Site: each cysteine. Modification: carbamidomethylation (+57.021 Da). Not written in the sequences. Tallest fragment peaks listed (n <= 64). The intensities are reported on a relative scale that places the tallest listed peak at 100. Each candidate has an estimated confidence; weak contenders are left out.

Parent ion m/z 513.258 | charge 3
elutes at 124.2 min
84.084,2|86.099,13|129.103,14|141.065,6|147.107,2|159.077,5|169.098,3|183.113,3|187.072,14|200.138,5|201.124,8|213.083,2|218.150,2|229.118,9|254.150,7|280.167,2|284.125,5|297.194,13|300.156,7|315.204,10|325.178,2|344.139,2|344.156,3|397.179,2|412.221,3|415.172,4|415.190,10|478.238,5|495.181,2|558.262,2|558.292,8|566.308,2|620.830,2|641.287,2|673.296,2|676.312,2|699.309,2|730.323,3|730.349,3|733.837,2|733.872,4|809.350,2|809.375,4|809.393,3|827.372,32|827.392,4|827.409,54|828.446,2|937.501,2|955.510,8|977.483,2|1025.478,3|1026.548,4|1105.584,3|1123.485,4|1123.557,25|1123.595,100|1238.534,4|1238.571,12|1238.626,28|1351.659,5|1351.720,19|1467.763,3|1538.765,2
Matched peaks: imm. K-NH3 at 84.084 | imm. L/I at 86.099 | y1-H2O at 129.103 | a2 at 159.077 | b2 at 187.072 | y2-H2O at 200.138 | y2-NH3 at 201.124 | y2 at 218.150 | DPA internal at 284.125 | y3-H2O at 297.194 | b3 at 300.156 | y3 at 315.204 | b4-H2O at 397.179 | DPAK internal at 412.221 | b4 at 415.190 | y10++ at 478.238 | y6 at 558.292 | y7 at 673.296 | y8 at 730.349 | y15++ at 733.872 | y9-H2O at 809.375 | y9 at 827.392 | y10-H2O at 937.501 | y10 at 955.510 | y11 at 1026.548 | y12-H2O at 1105.584 | y12 at 1123.557 | y13 at 1238.626 | y14 at 1351.659
Peptide: ADLDPAKPGDGGEPAK, confident
Mods: none
Explained intensity: 42%
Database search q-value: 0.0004
From protein: Beta-1,3-N-acetylglucosaminyltransferase (XELAEV_18045227mg, A0A974H4H1)
Taxon: Xenopus laevis
Order not shown by the fragments: G11-E13, A15-K16

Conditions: Biological source: Xenopus laevis. The peptides come from proteins digested with trypsin.